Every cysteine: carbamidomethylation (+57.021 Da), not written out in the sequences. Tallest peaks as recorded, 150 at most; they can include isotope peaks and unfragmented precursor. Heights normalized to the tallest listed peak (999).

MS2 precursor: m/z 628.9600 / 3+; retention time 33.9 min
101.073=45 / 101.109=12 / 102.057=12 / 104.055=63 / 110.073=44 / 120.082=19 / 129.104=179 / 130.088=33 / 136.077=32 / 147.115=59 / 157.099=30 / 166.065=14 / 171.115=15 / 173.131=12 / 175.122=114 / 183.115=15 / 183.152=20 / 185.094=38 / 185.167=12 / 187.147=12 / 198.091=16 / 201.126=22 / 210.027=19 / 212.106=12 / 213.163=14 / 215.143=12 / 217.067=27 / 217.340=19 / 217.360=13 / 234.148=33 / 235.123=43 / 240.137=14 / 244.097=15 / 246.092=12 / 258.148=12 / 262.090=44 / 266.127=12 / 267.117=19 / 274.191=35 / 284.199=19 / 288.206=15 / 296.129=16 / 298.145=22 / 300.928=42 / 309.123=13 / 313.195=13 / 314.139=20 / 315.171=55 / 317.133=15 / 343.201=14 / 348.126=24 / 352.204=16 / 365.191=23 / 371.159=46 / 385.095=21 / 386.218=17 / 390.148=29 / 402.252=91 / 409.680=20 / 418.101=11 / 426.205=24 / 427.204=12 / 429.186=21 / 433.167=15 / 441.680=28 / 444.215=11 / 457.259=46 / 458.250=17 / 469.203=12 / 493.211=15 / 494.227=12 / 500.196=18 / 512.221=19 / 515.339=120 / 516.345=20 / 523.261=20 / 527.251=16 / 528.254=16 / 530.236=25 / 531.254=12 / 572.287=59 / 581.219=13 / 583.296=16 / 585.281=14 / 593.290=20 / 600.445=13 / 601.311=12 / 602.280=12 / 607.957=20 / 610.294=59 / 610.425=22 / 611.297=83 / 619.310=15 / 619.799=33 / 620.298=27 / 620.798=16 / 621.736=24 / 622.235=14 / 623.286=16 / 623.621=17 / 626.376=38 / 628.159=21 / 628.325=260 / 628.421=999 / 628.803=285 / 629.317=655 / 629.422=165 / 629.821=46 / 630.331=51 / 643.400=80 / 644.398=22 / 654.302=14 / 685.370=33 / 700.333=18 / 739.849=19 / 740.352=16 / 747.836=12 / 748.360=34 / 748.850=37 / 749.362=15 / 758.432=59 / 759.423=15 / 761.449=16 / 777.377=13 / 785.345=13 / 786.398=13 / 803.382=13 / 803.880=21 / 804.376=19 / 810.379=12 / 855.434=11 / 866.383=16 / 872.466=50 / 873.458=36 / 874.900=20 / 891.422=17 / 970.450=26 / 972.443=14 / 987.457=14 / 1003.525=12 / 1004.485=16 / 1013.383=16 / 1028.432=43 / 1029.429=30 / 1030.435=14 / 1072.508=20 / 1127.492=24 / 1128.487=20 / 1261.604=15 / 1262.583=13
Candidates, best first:
1. M[Oxidation]NQPHEEMNDQLQVR (prob. 99%)
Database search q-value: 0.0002 | From protein: Lysine--tRNA ligase (lysS, A0A291BXU3) | Taxon: Brochothrix thermosphacta
Ion assignments: 175.122 is y(1); 274.191 is y(2); 402.252 is y(3); 515.339 is y(4); 643.400 is y(5); 758.432 is y(6); 872.466 is y(7); 1003.525 is y(8); 1261.604 is y(10); 748.360 is y(12) 2+; 262.090 is b(2); 390.148 is b(3); 441.680 is b(7) 2+; 1013.383 is b(8); 621.736 is b(10) 2+; 626.376 is y(5)-NH3; 855.434 is y(7)-NH3; 739.849 is y(12)-NH3 2+; 803.382 is y(13)-H2O 2+; 803.880 is y(13)-NH3 2+; 198.091 is b(2)-CH4SO; 433.167 is b(7)-NH3 2+; 623.286 is prec-NH3 3+; 493.211 is int(PHEE); 101.073 is imm. Q; 102.057 is imm. E; 104.055 is imm. M; 110.073 is imm. H; 516.345 is y(4) M+1; 622.235 is b(10) 2+ M+1; 623.621 is prec-NH3 3+ M+1; 644.398 is y(5) M+1; 740.352 is y(12)-NH3 2+ M+1; 804.376 is y(13)-NH3 2+ M+1

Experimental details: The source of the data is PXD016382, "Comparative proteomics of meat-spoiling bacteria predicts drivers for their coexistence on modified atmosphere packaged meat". Sample details: material: bacterial cells; medium: meat simulation medium; time: exponential growth phase. The protease here was trypsin. Precursors were fragmented using HCD; instrument: Q Exactive HF-X.